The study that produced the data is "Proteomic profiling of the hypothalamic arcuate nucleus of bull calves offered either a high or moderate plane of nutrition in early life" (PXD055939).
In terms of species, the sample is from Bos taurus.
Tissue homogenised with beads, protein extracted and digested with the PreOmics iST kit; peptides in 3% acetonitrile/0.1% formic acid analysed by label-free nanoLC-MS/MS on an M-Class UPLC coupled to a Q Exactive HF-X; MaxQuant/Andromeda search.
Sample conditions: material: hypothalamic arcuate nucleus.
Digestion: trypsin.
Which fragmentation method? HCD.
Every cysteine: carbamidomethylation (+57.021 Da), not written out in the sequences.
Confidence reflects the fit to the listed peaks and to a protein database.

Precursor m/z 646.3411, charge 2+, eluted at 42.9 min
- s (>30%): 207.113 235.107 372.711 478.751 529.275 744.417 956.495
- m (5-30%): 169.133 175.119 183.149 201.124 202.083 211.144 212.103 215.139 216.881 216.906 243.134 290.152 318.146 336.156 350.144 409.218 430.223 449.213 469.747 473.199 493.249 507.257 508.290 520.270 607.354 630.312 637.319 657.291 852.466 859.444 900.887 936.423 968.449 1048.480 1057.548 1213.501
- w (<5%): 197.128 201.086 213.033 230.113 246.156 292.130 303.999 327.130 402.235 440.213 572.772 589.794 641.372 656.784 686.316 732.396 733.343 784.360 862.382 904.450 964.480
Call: NPDIPNPAVAQR (confidence 0.90)
PTMs: none
Elemental formula: C55H90N18O18
Error: -0.3 ppm
Intensity explained: 5%
Backbone bonds with an ion: 5 of 11
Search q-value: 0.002
From protein: SWI/SNF related, matrix associated, actin dependent regulator of chromatin, subfamily a, member 1 (SMARCA1, A0AAA9T5D6)
Position in protein: 874-885
Species: Bos taurus
Order taken from the database: N1-P2, P5-N6, P7-Q11
Explained peaks:
mz,ion
175.12,y1
212.10,b2
327.13,b3
440.21,b4
641.37,y6
852.47,y8
Probably mixed in: SFTPDHVVYAR, charge 2, m/z 646.33; its peaks: b2 235.11, y2 246.16, b3 336.16, y3 409.22, y4 508.29, y5 607.35, y6 744.42, b7 784.36, y7 859.44, y8 956.50, y9 1057.55